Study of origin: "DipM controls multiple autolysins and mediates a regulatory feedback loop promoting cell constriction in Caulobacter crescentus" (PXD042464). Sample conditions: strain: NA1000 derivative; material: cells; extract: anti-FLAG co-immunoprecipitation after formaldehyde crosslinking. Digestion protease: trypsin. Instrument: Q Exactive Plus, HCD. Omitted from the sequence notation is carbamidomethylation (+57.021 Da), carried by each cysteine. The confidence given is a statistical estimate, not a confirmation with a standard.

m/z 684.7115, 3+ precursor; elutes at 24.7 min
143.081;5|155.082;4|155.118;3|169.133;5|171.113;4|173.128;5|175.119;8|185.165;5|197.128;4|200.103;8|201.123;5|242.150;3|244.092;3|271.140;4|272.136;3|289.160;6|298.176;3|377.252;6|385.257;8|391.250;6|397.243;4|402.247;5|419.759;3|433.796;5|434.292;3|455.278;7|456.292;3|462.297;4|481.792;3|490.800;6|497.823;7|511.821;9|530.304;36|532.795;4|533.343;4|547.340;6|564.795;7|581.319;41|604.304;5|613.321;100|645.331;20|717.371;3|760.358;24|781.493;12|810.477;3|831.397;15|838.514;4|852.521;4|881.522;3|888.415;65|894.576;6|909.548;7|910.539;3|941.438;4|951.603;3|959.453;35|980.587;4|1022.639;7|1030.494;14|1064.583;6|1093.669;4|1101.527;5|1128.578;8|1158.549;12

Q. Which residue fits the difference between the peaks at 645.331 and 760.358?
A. Delta = 115.027; match: aspartate (D) (residue mass 115.027).

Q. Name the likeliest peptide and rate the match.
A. KGAKPVTVIGAAAGADDGAINR
Confidence: secure, 99%

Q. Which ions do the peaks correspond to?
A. AA internal (143.08), PV-CO internal (169.13), IG internal (171.11), VT-CO internal (173.13), y1 (175.12), PV internal (197.13), GAA internal (200.10), VT internal (201.12), IGA internal (242.15), GAD internal (244.09), GAAA internal (271.14), y2-NH3 (272.14), y2 (289.16), PVT internal (298.18), b4 (385.26), b8++ (391.25), PVTV internal (397.24), y3 (402.25), b11++ (511.82), y5 (530.30), b12++ (547.34), y6 (645.33), y7 (760.36), b8 (781.49), y8 (831.40), y9 (888.42), b9 (894.58), y10-H2O (941.44), b10 (951.60), y10 (959.45), b11 (1022.64), y11 (1030.49), b12 (1093.67), y12 (1101.53), y13 (1158.55)

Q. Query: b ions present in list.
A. b4, b8, b9, b10, b11 and b12.